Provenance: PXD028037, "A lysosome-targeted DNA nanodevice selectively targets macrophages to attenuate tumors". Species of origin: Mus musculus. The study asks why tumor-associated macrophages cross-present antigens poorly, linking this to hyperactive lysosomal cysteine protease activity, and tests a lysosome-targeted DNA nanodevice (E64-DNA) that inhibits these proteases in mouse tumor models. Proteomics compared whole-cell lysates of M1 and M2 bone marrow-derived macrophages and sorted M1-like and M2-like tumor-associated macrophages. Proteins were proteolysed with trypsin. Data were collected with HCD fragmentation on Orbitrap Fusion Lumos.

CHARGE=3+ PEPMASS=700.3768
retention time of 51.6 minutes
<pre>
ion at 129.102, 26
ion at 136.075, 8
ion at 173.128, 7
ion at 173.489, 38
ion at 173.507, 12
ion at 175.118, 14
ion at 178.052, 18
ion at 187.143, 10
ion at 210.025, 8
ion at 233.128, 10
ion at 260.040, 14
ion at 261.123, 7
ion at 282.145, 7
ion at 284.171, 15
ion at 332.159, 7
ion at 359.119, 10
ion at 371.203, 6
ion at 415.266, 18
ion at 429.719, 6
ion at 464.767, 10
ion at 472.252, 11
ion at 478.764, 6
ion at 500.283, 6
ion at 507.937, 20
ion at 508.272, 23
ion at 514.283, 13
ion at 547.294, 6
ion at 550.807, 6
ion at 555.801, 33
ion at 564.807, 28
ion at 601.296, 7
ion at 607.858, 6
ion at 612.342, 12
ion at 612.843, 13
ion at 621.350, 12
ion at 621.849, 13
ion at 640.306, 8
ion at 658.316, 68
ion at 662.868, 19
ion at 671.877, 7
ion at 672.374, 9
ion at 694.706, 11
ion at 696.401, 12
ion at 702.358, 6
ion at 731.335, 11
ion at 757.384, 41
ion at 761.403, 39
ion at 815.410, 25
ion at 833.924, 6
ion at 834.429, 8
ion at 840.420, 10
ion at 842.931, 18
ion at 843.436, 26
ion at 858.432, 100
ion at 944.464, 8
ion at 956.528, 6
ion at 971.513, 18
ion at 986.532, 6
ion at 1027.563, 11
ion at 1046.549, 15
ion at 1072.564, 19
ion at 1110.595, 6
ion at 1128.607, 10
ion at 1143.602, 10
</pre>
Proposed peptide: KGTKPPSPYATITVGETSHK
Reliability: 99%
Chemical formula: C93H151N25O30
Mass error: +1.3 ppm
Explained intensity: 69%
Matched peaks: y1-H2O = 129.102, Imm-Y = 136.075, internal PY-CO = 233.128, internal PY = 261.123, internal PPS = 282.145, y2 = 284.171, internal PYA = 332.159, y3 = 371.203, b4 = 415.266, y8²⁺ = 429.719, y4 = 472.252, b9²⁺ = 478.764, b10²⁺ = 514.283, b11-H2O²⁺ = 555.801, b11²⁺ = 564.807, y5 = 601.296, b12-H2O²⁺ = 612.342, b12-H2O²⁺ iso1 = 612.843, b12²⁺ = 621.350, b12²⁺ iso1 = 621.849, y6-H2O = 640.306, y6 = 658.316, b13-H2O²⁺ = 662.868, b13²⁺ = 671.877, b13²⁺ iso1 = 672.374, precursor-NH3³⁺ = 694.706, b7 = 696.401, y13²⁺ = 702.358, y7 = 757.384, y16-H2O²⁺ = 833.924, y16-H2O²⁺ iso1 = 834.429, y8-H2O = 840.420, y16²⁺ = 842.931, y16²⁺ iso1 = 843.436, y8 = 858.432, b9 = 956.528, y9 = 971.513, b10 = 1027.563, y10 = 1072.564, b11-H2O = 1110.595, b11 = 1128.607, y11 = 1143.602